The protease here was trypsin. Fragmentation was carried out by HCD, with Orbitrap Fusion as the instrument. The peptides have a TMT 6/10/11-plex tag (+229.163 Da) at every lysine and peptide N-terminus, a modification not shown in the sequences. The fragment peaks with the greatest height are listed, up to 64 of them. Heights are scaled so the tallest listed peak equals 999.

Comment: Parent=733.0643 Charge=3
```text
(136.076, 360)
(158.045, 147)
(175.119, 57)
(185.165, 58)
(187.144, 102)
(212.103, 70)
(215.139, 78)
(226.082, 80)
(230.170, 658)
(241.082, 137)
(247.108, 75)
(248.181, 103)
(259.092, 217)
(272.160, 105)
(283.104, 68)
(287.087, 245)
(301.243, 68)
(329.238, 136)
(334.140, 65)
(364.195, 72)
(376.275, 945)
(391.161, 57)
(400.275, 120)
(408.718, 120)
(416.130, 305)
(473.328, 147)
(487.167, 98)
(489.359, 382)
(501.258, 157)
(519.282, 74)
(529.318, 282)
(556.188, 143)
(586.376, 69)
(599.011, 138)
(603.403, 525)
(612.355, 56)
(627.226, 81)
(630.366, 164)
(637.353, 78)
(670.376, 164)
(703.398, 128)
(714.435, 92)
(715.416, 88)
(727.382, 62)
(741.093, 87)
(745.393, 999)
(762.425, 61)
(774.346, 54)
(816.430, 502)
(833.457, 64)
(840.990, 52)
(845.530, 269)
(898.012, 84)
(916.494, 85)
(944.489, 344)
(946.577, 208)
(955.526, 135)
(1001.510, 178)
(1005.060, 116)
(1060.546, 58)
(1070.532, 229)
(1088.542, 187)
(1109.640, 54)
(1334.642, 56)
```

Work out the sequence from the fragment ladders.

The neutral mass is 2196.171 Da for the 3+ precursor at m/z 733.0643.

y series, C-terminal end first, starting from the mass of water plus a proton (19.018):
y1 376.275: +357.257 = K(+229.16)
y2 489.359: +113.084 = L/I
y3 603.403: +114.044 = N
y5 845.530: +242.127 = a gap, perhaps E + L/I
y6 946.577: +101.047 = T
y7 1109.640: +163.063 = Y
What remains between the final y ion and the whole peptide (MH+)? 1087.54 = a stretch of undetermined residues

b series | from N-terminus | start H+ (1.007):
b1 329.238: +328.231 = V with the terminal +229.16
b2 400.275: +71.037 = A
b3 529.318: +129.043 = E
b4 630.366: +101.048 = T
b5 745.393: +115.027 = D
b6 816.430: +71.037 = A
b7 944.489: +128.059 = Q
b8 1001.510: +57.021 = G
b9 1088.542: +87.032 = S

From these steps alone: VAETDAQGSYT(242.127 Da)NLK. Leu and Ile weigh the same, so both are written L.

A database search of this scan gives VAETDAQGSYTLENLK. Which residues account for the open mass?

Gap 242.127 -> LE (242.127)
The peptide's calculated mass is 2196.168 Da.

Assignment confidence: 99%
Explained peaks: y1 at 376.275, y2 at 489.359, y3 at 603.403, y5 at 845.530, y6 at 946.577, y7 at 1109.640, b1 at 329.238, b2 at 400.275, b3 at 529.318, b4 at 630.366, b5 at 745.393, b6 at 816.430, b7 at 944.489, b8 at 1001.510, b9 at 1088.542, y3-NH3 at 586.376, y4-H2O at 714.435, y4-NH3 at 715.416, b4-H2O at 612.355, b9-H2O at 1070.532, b11-H2O at 1334.642, a1 at 301.243, a7 at 916.494, a9 at 1060.546, parent-NH3 3+ at 727.382, int(TL-CO) at 187.144, int(TL) at 215.139, imm. Y at 136.076, whole tag at 230.170